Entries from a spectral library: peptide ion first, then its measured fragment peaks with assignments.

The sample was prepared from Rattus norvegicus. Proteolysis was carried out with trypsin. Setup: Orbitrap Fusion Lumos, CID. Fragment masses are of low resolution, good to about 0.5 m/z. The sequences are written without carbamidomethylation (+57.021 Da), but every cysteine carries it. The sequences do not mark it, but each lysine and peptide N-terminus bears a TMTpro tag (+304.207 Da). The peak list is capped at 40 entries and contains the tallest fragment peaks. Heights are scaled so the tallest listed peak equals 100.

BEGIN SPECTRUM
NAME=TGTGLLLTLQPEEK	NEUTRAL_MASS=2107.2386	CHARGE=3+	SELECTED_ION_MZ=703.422
Ion m/z,Relative,Annotation
403.7,20,y4(2+)
404.3,5,
424.3,5,
451.3,10,y1
458.9,4,
467.7,4,y5(2+)
480.9,8,b7(2+)
522.4,24,b8-H2O(2+)
523.0,5,
531.4,22,b8(2+)
579.0,100,b9-H2O(2+)
580.3,7,y2
588.0,16,b9(2+)
602.5,6,
631.3,4,y8(2+)
643.0,7,b10-H2O(2+)
649.3,8,
652.0,5,b10(2+)
667.3,14,
668.2,4,
685.3,34,
686.3,4,
691.6,4,b11-H2O(2+)
694.4,8,
734.5,3,b5
771.7,5,
779.8,4,
805.5,4,
806.5,85,y4
807.5,19,y4+i
822.2,3,
847.5,4,b6
905.5,8,
906.4,3,
934.5,13,y5
935.5,4,y5+i
960.6,9,b7
1174.7,4,b9
1302.8,10,b10
1303.8,5,b10+i
END SPECTRUM
Confidence in the match: 99%